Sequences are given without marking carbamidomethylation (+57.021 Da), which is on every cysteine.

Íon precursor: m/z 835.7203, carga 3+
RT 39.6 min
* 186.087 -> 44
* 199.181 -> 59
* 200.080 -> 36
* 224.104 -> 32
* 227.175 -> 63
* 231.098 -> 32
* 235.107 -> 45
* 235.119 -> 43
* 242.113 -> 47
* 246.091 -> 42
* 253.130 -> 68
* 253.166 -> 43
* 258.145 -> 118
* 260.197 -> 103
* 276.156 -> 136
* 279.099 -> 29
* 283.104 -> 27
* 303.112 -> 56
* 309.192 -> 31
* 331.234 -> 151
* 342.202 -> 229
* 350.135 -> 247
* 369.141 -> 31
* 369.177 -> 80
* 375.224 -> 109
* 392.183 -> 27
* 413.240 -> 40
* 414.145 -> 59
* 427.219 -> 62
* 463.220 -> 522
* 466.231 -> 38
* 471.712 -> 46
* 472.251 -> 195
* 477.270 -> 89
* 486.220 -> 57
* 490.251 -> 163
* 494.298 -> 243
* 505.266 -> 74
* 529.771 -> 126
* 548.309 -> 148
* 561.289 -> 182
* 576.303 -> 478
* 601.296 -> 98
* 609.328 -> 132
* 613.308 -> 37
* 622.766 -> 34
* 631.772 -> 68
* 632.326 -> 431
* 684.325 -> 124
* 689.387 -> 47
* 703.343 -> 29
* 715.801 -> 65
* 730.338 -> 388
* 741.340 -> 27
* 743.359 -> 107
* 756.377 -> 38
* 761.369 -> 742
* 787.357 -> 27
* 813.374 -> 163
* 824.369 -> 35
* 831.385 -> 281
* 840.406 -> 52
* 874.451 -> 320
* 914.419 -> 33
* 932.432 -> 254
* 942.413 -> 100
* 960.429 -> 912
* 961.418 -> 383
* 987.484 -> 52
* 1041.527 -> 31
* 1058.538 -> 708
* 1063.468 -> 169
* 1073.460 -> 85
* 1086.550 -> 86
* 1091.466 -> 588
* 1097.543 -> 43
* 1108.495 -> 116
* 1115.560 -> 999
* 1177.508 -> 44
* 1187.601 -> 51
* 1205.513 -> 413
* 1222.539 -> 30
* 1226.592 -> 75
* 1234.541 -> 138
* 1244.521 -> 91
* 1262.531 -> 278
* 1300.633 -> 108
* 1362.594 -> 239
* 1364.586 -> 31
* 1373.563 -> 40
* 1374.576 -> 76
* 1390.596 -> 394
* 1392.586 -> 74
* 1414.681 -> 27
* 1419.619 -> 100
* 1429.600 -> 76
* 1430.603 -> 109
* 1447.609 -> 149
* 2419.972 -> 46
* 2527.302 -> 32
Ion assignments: int. GQ at 186.09; int. GPS-H2O at 224.10; int. ET at 231.10; int. GPS at 242.11; int. MN at 246.09; b2-NH3 at 253.17; y2-H2O at 258.15; y2 at 276.16; int. MNG at 303.11; y3 at 375.22; int. PSIE at 427.22; b8-H2O++ at 471.71; b4 at 472.25; y4 at 490.25; y10++ at 529.77; y5 at 561.29; b5 at 601.30; y12-H2O++ at 613.31; b11-H2O++ at 622.77; b11++ at 631.77; y6 at 632.33; b13-NH3++ at 715.80; b6 at 730.34; y7-H2O at 743.36; y7 at 761.37; b7-H2O at 813.37; b7 at 831.39; y8 at 874.45; a8 at 932.43; b8-H2O at 942.41; b8 at 960.43; y10 at 1058.54; a9 at 1063.47; b9-H2O at 1073.46; b9 at 1091.47; y11-H2O at 1097.54; y11 at 1115.56; b10 at 1205.51; y12-NH3 at 1226.59; a11 at 1234.54; b11-H2O at 1244.52; b11 at 1262.53; y13 at 1300.63; a12 at 1362.59; b12-NH3 at 1373.56; b12 at 1390.60; y14 at 1414.68; a13 at 1419.62; b13-H2O at 1429.60; b13-H2O 13C at 1430.60; b13 at 1447.61
Possible identities: {"LRSDEETEMNGQGPSIEAADVEK": "confident"}
PTMs: none
Bond coverage: 17 of 22
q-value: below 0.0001
Protein match: 1-phosphofructokinase (fruK, A0A0B7GSE7)
Measured neutral mass: 2504.139 Da

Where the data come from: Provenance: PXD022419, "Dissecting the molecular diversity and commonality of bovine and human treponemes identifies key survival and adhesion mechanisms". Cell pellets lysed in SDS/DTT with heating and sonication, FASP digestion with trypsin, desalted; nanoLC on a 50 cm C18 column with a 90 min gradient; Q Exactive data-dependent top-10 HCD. Peptides were generated by digestion with trypsin. Instrument used: Q Exactive.